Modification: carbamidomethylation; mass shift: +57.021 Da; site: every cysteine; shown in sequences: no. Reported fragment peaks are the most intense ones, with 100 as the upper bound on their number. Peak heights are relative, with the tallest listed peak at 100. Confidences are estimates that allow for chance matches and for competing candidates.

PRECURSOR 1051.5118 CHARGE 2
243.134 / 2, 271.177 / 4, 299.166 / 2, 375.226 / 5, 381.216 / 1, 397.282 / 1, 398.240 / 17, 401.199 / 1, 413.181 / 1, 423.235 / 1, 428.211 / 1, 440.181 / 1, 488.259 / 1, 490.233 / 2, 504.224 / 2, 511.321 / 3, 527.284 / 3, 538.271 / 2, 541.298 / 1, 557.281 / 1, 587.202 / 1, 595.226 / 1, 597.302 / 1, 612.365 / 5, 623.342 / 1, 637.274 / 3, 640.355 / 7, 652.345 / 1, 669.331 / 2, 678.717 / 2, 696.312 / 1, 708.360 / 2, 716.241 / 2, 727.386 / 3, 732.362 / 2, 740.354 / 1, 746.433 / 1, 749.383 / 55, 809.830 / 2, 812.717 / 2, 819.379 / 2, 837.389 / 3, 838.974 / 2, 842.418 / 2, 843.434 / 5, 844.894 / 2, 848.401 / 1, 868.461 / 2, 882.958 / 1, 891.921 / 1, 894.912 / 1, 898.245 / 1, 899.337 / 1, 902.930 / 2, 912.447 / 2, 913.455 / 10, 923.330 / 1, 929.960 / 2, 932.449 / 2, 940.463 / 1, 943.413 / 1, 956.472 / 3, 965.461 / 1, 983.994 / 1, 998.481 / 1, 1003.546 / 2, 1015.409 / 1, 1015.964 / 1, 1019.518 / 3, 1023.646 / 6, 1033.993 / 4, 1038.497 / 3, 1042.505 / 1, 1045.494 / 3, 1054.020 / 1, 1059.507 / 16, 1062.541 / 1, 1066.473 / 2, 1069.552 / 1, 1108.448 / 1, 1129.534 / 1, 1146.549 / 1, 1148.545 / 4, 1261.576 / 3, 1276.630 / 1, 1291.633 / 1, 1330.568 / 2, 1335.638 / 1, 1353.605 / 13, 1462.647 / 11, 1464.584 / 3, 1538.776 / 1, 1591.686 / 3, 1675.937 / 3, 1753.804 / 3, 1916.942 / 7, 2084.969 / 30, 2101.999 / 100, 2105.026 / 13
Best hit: NALVLESDNSFYPNYEVK
Match probability: 99%
Elemental formula: C95H140N22O32 | Calculated mass: 2101.0004 Da | Mass error: +4.1 ppm | Share of listed intensity explained: 55% | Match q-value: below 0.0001 | Measured neutral mass: 2101.009 Da
Peak labels: 271.177: a3+, 299.166: b3+, 375.226: y3+, 381.216: b4-NH3+, 397.282: int ALVL, 398.240: b4+, 511.321: b5+, 623.342: b6-NH3+, 640.355: b6+, 727.386: b7+, 732.362: y6-NH3+, 749.383: y6+, 842.418: b8+, 912.447: y7+, 956.472: b9+, 1042.505: p-H2O++, 1059.507: y8+, 1129.534: y9-NH3+, 1146.549: y9+, 1335.638: b12-H2O+, 1462.647: y12+, 1591.686: y13+, 1916.942: y16+, 2101.999: p+

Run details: Organism(s): Flavobacterium johnsoniae. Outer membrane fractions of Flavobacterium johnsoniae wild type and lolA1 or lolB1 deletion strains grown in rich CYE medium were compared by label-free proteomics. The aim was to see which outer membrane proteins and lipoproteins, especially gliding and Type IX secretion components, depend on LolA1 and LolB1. Membranes pelleted by ultracentrifugation, inner membrane solubilized with N-lauroylsarcosine; FASP trypsin digestion; nanoElute2 60 min gradient, C18 25 cm column; timsTOF Pro PASEF; PEAKS label-free quantification. The protease here was trypsin. Instrument used: timsTOF Pro.